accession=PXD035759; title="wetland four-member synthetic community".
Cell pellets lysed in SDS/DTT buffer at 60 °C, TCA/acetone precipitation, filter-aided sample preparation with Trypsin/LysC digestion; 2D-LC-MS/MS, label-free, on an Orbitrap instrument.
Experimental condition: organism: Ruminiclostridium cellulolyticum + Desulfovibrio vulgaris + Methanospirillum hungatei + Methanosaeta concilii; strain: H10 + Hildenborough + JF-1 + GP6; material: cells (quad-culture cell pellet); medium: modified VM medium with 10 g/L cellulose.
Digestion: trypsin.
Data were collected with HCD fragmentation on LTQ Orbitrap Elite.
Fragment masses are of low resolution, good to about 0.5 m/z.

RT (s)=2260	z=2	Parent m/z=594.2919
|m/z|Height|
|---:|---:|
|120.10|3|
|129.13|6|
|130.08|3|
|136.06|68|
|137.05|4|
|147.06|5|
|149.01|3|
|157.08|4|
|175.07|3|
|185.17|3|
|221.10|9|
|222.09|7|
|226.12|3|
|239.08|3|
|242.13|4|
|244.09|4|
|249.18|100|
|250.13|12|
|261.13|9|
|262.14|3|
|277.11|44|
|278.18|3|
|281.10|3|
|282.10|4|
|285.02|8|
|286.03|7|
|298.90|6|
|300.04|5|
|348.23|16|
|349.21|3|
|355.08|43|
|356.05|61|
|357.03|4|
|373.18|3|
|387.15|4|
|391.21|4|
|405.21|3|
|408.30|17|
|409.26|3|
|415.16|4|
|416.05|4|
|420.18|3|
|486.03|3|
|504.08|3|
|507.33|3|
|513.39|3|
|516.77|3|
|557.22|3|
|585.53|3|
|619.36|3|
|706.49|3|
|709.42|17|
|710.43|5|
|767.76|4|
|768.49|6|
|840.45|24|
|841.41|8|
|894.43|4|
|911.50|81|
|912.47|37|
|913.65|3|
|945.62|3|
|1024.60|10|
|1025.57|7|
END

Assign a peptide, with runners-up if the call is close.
{"YLAMDSVFNK": 0.99}

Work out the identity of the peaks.
* 120.10 = imm F
* 129.13 = y1-H2O
* 147.06 = y1
* 244.09 = y2-NH3
* 249.18 = a2
* 261.13 = y2
* 277.11 = b2
* 348.23 = b3
* 355.08 = y6 2+
* 391.21 = y3-NH3
* 408.30 = y3
* 409.26 = y3 isotope
* 507.33 = y4
* 709.42 = y6
* 710.43 = y6 isotope
* 840.45 = y7
* 841.41 = y7 isotope
* 894.43 = y8-NH3
* 911.50 = y8
* 912.47 = y8 isotope
* 1024.60 = y9
* 1025.57 = y9 isotope